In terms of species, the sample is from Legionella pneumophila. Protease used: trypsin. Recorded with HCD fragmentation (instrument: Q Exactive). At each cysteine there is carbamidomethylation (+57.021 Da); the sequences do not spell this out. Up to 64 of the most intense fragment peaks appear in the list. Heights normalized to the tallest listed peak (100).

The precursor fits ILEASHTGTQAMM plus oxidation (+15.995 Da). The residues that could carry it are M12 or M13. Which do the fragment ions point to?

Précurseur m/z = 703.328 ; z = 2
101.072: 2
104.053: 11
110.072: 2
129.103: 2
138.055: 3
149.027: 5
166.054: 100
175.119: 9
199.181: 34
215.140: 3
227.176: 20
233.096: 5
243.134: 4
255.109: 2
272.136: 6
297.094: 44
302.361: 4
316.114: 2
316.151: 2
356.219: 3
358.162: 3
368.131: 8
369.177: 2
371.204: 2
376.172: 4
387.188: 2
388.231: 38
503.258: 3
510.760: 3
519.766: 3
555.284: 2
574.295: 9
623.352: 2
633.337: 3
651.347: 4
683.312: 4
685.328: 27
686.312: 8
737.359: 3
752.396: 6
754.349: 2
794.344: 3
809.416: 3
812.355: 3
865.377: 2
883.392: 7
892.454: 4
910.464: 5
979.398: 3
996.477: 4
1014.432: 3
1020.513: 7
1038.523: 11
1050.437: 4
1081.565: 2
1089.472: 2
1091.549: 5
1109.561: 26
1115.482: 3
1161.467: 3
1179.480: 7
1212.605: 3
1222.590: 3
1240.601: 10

The site that agrees with y1 at 166.054 and b12 at 1240.601 is M13 and not M12. The peptide is ILEASHTGTQAMM[Oxidation]; the site is M13.

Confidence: firm
Interpreted peaks: y1 (166.05), y2 (297.09), y3 (368.13), y9 (979.40), y10 (1050.44), y11 (1179.48), b2 (227.18), b3 (356.22), b6 (651.35), b7 (752.40), b8 (809.42), b9 (910.46), b10 (1038.52), b10^2 (519.77), b11 (1109.56), b11^2 (555.28), b12 (1240.60), y2-CH4SO (233.10), y11-CH4SO (1115.48), y11-H2O (1161.47), b6-H2O (633.34), b9-H2O (892.45), b10-H2O (1020.51), b10-H2O^2 (510.76), b11-H2O (1091.55), b12-H2O (1222.59), a2 (199.18), a6 (623.35), a11 (1081.57), a12 (1212.61), int. LE-CO (215.14), int. LE (243.13), Q immonium (101.07), M immonium (104.05), H immonium (110.07)